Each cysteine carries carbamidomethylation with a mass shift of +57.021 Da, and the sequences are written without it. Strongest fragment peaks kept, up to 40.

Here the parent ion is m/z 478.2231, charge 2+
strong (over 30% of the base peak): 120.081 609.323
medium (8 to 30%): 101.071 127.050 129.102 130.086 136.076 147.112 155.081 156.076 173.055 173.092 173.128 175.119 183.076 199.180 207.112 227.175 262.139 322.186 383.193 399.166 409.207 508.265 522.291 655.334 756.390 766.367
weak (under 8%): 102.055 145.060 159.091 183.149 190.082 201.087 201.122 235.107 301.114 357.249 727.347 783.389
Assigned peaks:
101.071	Imm-Q
120.081	Imm-F
145.060	a2
159.091	Imm-W
173.055	b2
175.119	y1
301.114	b3
322.186	y2
508.265	y3
655.334	y4
766.367	y5-NH3
783.389	y5
Hits:
1. GDQFWFR, very high, 99%
Elemental formula: C46H58N12O11
Calculated monoisotopic mass: 954.4348 Da
Precursor error: -3.3 ppm
Explained intensity: 41%
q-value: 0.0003
Source protein: Delta(24)-sterol reductase (DIM, Q39085)
Termini: one end was not made by the enzyme
Order not fixed by the main ion series: G1-D2

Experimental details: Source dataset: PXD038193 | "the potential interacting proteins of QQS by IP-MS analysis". Sampled organism(s): Arabidopsis thaliana. Anthers at flower stages 12-15 were collected; proteins were immunoprecipitated via the FLAG or GFP tag and analysed by LC-MS/MS on an LTQ instrument. The enzyme used for digestion was trypsin. Spectra from LTQ, fragmentation method HCD.